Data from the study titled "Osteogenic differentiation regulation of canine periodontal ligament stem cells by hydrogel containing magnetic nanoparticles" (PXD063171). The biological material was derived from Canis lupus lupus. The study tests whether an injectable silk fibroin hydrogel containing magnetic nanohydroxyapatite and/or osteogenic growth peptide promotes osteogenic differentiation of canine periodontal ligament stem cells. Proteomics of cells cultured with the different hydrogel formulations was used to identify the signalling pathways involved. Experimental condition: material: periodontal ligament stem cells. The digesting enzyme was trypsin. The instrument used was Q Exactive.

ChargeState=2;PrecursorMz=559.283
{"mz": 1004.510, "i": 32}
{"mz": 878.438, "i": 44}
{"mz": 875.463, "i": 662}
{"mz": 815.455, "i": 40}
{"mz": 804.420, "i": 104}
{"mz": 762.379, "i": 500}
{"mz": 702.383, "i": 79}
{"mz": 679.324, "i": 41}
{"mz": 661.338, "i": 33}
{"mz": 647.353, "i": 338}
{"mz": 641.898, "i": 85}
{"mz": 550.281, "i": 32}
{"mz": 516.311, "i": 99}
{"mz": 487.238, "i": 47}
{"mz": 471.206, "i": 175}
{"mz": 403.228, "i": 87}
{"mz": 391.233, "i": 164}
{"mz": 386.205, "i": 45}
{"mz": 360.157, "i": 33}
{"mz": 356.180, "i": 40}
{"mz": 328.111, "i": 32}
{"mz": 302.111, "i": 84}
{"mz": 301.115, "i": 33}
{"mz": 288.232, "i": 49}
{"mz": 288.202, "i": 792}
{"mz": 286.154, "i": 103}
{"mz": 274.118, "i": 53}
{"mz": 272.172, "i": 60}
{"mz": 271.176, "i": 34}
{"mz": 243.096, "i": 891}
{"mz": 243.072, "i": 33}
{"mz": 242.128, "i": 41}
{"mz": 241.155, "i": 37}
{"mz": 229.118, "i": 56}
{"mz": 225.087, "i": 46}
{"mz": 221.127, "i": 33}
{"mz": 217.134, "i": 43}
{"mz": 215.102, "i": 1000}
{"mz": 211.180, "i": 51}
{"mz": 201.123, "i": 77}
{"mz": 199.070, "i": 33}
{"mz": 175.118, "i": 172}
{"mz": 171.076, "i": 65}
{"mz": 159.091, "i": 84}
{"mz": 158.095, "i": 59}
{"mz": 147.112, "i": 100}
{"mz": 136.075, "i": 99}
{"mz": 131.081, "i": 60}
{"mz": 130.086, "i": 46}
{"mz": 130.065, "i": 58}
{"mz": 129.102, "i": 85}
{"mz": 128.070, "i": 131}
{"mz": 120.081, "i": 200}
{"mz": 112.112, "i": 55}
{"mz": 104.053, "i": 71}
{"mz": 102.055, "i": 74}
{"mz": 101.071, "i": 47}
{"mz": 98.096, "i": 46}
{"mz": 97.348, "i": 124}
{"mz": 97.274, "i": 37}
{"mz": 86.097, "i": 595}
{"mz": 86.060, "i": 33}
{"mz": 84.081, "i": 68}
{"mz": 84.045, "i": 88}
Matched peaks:
  84.045 immonium E-18
  86.060 a1
  86.097 immonium L/I
  102.055 immonium E
  104.053 immonium M
  175.118 y1
  201.123 internal LD-28
  215.102 a2
  225.087 b2-18
  229.118 internal LD
  243.096 b2
  271.176 y2-17
  288.202 y2
  356.180 b3
  360.157 internal LDM
  386.205 y3-17
  403.228 y3
  471.206 b4
  516.311 y4
  647.353 y5
  762.379 y6
  875.463 y7
  1004.510 y8
Best match: (+26.02)-SELDMLDIR (high, 85%) or anything else (very low, 15%)
Modifications: an acetaldehyde adduct on the N-terminus | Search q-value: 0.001 | Measured neutral mass: 1116.551 Da